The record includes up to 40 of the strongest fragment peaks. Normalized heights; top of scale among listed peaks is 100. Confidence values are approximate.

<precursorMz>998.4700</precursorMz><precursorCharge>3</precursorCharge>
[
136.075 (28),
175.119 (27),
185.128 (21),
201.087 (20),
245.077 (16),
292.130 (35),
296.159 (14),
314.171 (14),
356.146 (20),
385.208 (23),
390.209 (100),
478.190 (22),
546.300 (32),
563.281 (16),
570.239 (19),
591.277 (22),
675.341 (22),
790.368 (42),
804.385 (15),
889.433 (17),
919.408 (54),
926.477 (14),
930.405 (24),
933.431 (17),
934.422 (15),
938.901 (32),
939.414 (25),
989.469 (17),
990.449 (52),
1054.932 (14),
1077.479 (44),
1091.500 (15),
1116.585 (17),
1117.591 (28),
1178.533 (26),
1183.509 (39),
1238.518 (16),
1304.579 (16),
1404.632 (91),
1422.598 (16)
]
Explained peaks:
136.075 imm(Y)
175.119 y1
201.087 AE internal
245.077 DE internal
356.146 PEE internal
390.209 y3
546.300 y5
570.239 PEEVD internal
675.341 y6
790.368 y7
889.433 b8-NH3
919.408 y8
938.901 y17 2+
990.449 y9
1077.479 y10
1116.585 b10
1117.591 b10 M+1
1178.533 y11
1422.598 y13
Likeliest peptide: VLDNYLTSPLPEEVDETSAEDEGVSQR with an M+1 precursor 0.80; alternatively VLDN(+0.98)YLTSPLPEEVDETSAEDEGVSQR 0.10
Neutral mass: 2992.388 Da (M+1 peak)

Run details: The sample derives from Homo sapiens. The digest was prepared with trypsin. MS2 fragmentation method: HCD.